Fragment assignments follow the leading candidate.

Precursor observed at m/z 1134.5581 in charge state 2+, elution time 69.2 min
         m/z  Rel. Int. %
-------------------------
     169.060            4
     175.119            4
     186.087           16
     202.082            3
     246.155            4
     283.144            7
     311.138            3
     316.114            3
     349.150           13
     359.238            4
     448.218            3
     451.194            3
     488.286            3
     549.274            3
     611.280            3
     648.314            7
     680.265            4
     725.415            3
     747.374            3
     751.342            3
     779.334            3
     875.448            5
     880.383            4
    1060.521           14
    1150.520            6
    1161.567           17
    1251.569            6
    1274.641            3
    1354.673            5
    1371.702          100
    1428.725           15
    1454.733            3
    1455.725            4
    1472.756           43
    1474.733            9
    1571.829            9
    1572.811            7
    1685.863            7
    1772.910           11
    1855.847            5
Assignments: 175.119 is y1 +R, 246.155 is y2 +A, 359.238 is y3 +I, 488.286 is y4 +E, 648.314 is y5 +C[Carbamidomethyl], 747.374 is y6 +V, 875.448 is y7 +Q, 1060.521 is y9 +GQ, 1161.567 is y10 +T, 1274.641 is y11 +I, 1371.702 is y12 +P, 1472.756 is y13 +T, 1571.829 is y14 +V, 1685.863 is y15 +N, 1772.910 is y16 +S, 186.087 is b2 +GQ, 349.150 is b3 +Y, 1354.673 is y12-NH3, 1454.733 is y13-H2O, 1455.725 is y13-NH3, 169.060 is b2-NH3, 680.265 is b6-NH3, 779.334 is b7-NH3, 880.383 is b8-NH3, 202.082 is internal SN, 283.144 is internal YF-CO, 311.138 is internal YF, 448.218 is internal FSNV
Putative IDs:
* GQYFSNVTPITGQQVC[Carbamidomethyl]EIAR (99%)
PTMs: carbamidomethylation on C16
Backbone bonds with an ion: 17 of 19
Neutral mass: 2267.102 Da

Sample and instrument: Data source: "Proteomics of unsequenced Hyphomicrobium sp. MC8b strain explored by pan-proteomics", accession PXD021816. The sample was prepared from Hyphomicrobium sp. MC8b. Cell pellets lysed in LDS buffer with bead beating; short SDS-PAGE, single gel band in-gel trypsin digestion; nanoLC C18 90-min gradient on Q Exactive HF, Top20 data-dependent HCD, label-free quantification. Experimental condition: strain: MC8b; material: cells; medium: mineral minimal medium; time: exponential phase; genome: PRJEB40967. The digest was prepared with trypsin. Spectra from Q Exactive HF.